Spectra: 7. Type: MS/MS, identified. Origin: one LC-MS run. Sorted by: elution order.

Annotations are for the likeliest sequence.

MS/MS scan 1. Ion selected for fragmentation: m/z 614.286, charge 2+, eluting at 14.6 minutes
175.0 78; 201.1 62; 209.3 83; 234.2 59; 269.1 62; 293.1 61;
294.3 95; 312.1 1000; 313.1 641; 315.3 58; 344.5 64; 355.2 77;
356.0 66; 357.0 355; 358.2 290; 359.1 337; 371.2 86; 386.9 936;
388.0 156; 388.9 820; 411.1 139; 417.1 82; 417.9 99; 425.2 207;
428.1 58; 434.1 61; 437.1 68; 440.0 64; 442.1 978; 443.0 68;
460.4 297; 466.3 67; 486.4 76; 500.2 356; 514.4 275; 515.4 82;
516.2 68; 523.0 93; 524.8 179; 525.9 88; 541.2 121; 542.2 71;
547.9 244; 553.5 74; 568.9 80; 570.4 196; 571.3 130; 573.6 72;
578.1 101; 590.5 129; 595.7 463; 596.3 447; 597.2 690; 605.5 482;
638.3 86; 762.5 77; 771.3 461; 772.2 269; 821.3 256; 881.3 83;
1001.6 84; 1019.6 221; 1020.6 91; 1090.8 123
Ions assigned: {"b2": 209.3, "y2": 234.2, "b4": 466.3, "b5": 523.0, "b10++": 541.2, "y5": 590.5, "p-H2O++": 605.5, "b6": 638.3, "y7": 762.5, "b8": 881.3, "y9": 1019.6, "y9 M+1": 1020.6}
Top hit: HAEQGDQDLSK
Confidence in the match: 0.90
Next best: -
Modified residues: none
Formula: C49H78N16O21

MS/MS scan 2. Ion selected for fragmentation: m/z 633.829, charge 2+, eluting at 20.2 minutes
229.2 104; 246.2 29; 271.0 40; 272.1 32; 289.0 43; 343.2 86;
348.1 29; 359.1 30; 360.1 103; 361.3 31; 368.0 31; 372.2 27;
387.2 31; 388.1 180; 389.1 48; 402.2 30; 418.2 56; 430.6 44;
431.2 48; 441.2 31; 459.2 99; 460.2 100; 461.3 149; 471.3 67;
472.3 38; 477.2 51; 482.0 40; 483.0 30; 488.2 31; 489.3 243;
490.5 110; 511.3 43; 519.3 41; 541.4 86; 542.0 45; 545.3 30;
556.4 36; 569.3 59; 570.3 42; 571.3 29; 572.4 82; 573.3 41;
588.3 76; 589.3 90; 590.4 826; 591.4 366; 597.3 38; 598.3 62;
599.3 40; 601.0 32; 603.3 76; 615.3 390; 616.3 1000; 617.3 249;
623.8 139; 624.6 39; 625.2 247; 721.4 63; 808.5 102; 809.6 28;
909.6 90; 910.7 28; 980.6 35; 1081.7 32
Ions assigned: {"y2-NH3": 229.2, "y2": 246.2, "y3": 343.2, "a5": 431.2, "b5-H2O": 441.2, "b5": 459.2, "y4": 471.3, "y10++": 541.4, "b7-H2O": 615.3, "y5-H2O or b7-NH3": 616.3, "y6": 721.4, "y7": 808.5, "y7 M+1": 809.6, "y8": 909.6, "y8 M+1": 910.7, "y9": 980.6, "y10": 1081.7}
Top hit: GQTATSSYKPAR
Confidence in the match: 0.99
Next best: -
Modified residues: none
Formula: C53H87N17O19

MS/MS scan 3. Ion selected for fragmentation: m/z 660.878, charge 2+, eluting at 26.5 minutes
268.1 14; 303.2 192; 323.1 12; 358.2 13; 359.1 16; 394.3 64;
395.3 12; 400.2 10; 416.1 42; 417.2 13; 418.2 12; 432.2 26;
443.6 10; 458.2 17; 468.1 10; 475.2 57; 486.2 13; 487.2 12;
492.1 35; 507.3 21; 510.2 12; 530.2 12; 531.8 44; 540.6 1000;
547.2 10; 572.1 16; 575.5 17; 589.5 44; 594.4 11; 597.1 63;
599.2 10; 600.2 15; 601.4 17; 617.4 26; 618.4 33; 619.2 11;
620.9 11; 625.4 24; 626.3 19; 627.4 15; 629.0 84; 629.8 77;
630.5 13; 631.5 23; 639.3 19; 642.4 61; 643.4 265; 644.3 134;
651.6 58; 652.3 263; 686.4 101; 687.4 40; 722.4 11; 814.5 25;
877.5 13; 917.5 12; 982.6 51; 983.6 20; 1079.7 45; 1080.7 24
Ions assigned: {"y2": 303.2, "y9++": 492.1, "b6": 507.3, "y10++": 540.6, "y5": 589.5, "y11++": 597.1, "b7-NH3": 618.4, "b7-NH3 M+1": 619.2, "p-H2O++": 652.3, "y6": 686.4, "y6 M+1": 687.4, "y7": 814.5, "y9": 982.6, "y9 M+1": 983.6, "y10": 1079.7, "y10 M+1": 1080.7}
Top hit: GALPPAKPTGQQR
Confidence in the match: 0.99
Next best: -
Modified residues: none
Formula: C57H97N19O17

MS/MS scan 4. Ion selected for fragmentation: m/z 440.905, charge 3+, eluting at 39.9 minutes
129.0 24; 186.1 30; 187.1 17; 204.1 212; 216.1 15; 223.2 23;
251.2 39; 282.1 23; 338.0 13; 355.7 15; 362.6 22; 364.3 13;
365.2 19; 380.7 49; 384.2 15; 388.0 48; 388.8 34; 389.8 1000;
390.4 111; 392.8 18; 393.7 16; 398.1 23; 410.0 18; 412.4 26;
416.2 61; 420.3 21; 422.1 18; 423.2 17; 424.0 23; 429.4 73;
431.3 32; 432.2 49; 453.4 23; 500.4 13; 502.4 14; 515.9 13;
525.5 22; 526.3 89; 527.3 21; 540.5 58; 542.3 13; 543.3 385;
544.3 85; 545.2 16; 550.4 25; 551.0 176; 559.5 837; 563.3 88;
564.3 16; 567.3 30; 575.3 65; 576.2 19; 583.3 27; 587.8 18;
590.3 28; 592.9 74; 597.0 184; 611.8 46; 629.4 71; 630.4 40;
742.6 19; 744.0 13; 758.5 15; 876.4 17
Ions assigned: {"y2": 204.1, "y5++": 282.1, "y7-H2O++": 380.7, "y7++": 389.8, "y4": 416.2, "b7++": 453.4, "b4-NH3": 526.3, "b4-NH3 M+1": 527.3, "y9++": 540.5, "b4": 543.3, "b4 M+1": 544.3, "b9-NH3++": 551.0, "b9++": 559.5, "y5": 563.3, "y5 M+1": 564.3, "y10++": 597.0, "b6": 758.5}
Top hit: KLWDSKFPDGK
Confidence in the match: 0.99
Next best: -
Modified residues: none
Formula: C62H93N15O17

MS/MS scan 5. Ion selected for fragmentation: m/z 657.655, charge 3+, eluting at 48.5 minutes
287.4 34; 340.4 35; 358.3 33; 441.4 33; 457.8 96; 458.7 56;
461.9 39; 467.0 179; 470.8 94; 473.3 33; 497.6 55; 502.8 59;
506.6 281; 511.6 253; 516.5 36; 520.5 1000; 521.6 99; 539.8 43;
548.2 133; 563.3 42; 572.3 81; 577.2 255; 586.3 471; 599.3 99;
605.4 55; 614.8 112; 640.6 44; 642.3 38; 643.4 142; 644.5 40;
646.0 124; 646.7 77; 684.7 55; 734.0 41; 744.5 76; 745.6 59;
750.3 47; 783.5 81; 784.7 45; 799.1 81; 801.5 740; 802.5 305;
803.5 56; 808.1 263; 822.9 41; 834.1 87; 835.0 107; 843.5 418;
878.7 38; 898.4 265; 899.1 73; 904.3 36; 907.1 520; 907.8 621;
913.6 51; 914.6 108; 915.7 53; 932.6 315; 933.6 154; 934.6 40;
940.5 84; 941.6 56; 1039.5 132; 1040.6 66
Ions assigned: {"b5": 358.3, "y8++": 467.0, "b10++": 470.8, "y3": 473.3, "y9++": 516.5, "b11++": 520.5, "b13++": 614.8, "b7": 642.3, "y5": 643.4, "y5 M+1": 644.5, "y13++": 734.0, "y6": 744.5, "y7-H2O": 783.5, "y7": 801.5, "y7 M+1": 802.5, "y15-H2O++": 834.1, "y16++": 878.7, "y17++": 907.1, "y8-H2O": 914.6, "y8-H2O M+1": 915.7, "y8": 932.6, "y8 M+1": 933.6, "b10": 940.5, "b10 M+1": 941.6, "b11": 1039.5, "b11 M+1": 1040.6}
Top hit: SAGAAFHSPNVMGTGIYYK
Confidence in the match: 0.99
Next best: -
Modified residues: none
Formula: C89H131N23O26S

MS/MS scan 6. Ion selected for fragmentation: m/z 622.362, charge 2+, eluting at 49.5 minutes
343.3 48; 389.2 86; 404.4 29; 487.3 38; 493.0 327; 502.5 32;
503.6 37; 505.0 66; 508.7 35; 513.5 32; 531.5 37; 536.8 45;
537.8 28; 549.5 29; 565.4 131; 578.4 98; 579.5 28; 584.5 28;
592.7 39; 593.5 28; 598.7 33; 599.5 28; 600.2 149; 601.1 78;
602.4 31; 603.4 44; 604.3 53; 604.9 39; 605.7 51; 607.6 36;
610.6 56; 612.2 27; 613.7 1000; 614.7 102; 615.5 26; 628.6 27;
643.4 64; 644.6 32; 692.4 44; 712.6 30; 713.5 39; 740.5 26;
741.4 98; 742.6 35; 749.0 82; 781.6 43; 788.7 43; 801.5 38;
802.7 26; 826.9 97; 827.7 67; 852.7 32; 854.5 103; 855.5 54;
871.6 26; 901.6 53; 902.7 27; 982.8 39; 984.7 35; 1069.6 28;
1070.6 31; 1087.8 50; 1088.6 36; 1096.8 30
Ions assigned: {"b3": 343.3, "p-H2O++": 613.7, "b7": 741.4, "b7 M+1": 742.6, "y7": 788.7, "b8": 854.5, "b8 M+1": 855.5, "y8": 901.6, "y8 M+1": 902.7, "y10-NH3": 1070.6, "y10": 1087.8, "y10 M+1": 1088.6}
Top hit: RGEITALLQSR
Confidence in the match: 0.99
Next best: -
Modified residues: none
Formula: C52H94N18O17

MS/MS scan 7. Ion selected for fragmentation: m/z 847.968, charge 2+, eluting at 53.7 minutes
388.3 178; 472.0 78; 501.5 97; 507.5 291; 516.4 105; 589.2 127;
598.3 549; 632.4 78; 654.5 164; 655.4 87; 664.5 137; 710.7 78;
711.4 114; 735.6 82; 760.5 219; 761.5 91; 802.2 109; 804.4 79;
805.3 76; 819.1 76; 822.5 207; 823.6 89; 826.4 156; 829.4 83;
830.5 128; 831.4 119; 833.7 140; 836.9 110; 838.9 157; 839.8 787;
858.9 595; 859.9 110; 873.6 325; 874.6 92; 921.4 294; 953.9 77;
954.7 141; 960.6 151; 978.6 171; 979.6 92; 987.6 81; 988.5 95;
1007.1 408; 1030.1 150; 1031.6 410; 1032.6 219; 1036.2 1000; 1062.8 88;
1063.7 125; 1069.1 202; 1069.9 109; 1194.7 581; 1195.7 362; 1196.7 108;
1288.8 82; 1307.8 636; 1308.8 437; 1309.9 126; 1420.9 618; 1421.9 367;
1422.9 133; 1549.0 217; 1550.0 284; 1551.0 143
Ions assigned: {"y3": 388.3, "b8-H2O++": 472.0, "y4": 501.5, "b9++": 516.4, "b5": 632.4, "b11++": 654.5, "y5": 664.5, "y6": 735.6, "b6": 760.5, "b6 M+1": 761.5, "y7": 822.5, "y7 M+1": 823.6, "p-H2O++": 838.9, "b7": 873.6, "b7 M+1": 874.6, "b8": 960.6, "b9": 1031.6, "b9 M+1": 1032.6, "y9": 1063.7, "b10": 1194.7, "b10 M+1": 1195.7, "y11": 1288.8, "b11": 1307.8, "b11 M+1": 1308.8, "b12": 1420.9, "b12 M+1": 1421.9, "b13": 1549.0}
Top hit: RYSPQQISAYILQK
Confidence in the match: 0.99
Next best: -
Modified residues: none
Formula: C77H123N21O22

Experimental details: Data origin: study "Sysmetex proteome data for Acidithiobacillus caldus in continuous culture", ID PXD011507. This sample is of Acidithiobacillus caldus origin. The sample: strain: DSM 8584; genome: GCF_000175575.2; setting: axenic continuous culture, 38 °C; medium: Mackintosh basal salt medium with 5 mM potassium tetrathionate, pH 2.0. Protease used: trypsin. Instrument used: LTQ Orbitrap Elite. Fragmentation used: CID. The fragment scans are low resolution (about ±0.5 m/z).